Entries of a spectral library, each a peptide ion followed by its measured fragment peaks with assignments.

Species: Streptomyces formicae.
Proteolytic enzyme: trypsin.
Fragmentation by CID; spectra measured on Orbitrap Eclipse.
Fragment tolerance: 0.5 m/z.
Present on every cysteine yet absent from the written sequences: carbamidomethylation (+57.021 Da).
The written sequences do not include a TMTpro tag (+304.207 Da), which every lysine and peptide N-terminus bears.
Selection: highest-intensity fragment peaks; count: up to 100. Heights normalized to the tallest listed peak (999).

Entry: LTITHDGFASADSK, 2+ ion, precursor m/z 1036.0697
peak 418.32 / 146 b1; peak 451.27 / 58 y1; peak 519.32 / 122 b2; peak 538.37 / 523 y2
peak 539.28 / 195 y2 13C; peak 604.45 / 38 a3; peak 614.36 / 89 b3-H2O; peak 629.43 / 56
peak 630.30 / 39; peak 632.35 / 169 b3; peak 632.68 / 80; peak 633.25 / 45
peak 633.58 / 42; peak 653.42 / 178 y3; peak 715.47 / 38 b4-H2O; peak 724.47 / 52 y4
peak 725.34 / 56; peak 733.50 / 162 b4; peak 734.35 / 41 b4 13C; peak 734.68 / 74
peak 743.40 / 81; peak 767.91 / 42; peak 811.45 / 190 y5; peak 812.37 / 57 y5 13C
peak 818.38 / 43; peak 827.40 / 75 y13++; peak 827.82 / 44; peak 844.47 / 166
peak 852.47 / 49 b5-H2O; peak 853.40 / 55; peak 870.55 / 116 b5; peak 871.42 / 55 b5 13C
peak 871.76 / 39; peak 882.42 / 128 y6; peak 883.50 / 91 y6 13C; peak 884.31 / 62
peak 884.89 / 44; peak 895.39 / 42; peak 911.99 / 41; peak 912.48 / 52
peak 912.89 / 52; peak 913.56 / 252; peak 922.08 / 57; peak 985.57 / 640 b6
peak 986.57 / 531; peak 987.47 / 57; peak 1000.52 / 84; peak 1000.96 / 45
peak 1001.49 / 38; peak 1005.53 / 131; peak 1014.55 / 79 a7; peak 1015.00 / 40
peak 1018.48 / 306; peak 1027.52 / 107; peak 1068.63 / 39 y8-H2O; peak 1069.43 / 43
peak 1086.55 / 544 y8; peak 1087.55 / 641; peak 1162.65 / 60; peak 1184.67 / 40 y9-NH3
peak 1189.60 / 110 b8; peak 1190.64 / 135; peak 1201.51 / 221 y9; peak 1202.54 / 205 y9 13C
peak 1203.59 / 46; peak 1260.66 / 58 b9; peak 1261.68 / 217; peak 1330.69 / 78 b10-NH3
peak 1338.72 / 152 y10; peak 1339.64 / 325; peak 1348.64 / 43; peak 1401.75 / 45 b11-NH3
peak 1418.66 / 51 b11; peak 1419.73 / 62; peak 1422.74 / 88 y11-NH3; peak 1439.78 / 177 y11
peak 1440.71 / 519; peak 1441.82 / 43; peak 1516.76 / 93; peak 1533.73 / 219 b12
peak 1534.74 / 999 y12-H2O; peak 1535.63 / 99 y12-H2O 13C; peak 1552.83 / 76 y12; peak 1553.80 / 155
peak 1603.87 / 53; peak 1621.77 / 55; peak 1653.89 / 64 y13; peak 1654.80 / 296
peak 1842.93 / 139; peak 1898.87 / 41; peak 1910.94 / 112; peak 1911.78 / 178
peak 1912.11 / 128; peak 1912.97 / 238; peak 1913.89 / 228; peak 1914.42 / 52
peak 1915.06 / 263; peak 1915.94 / 195; peak 1916.95 / 351; peak 1917.97 / 240
Estimated probability: 99%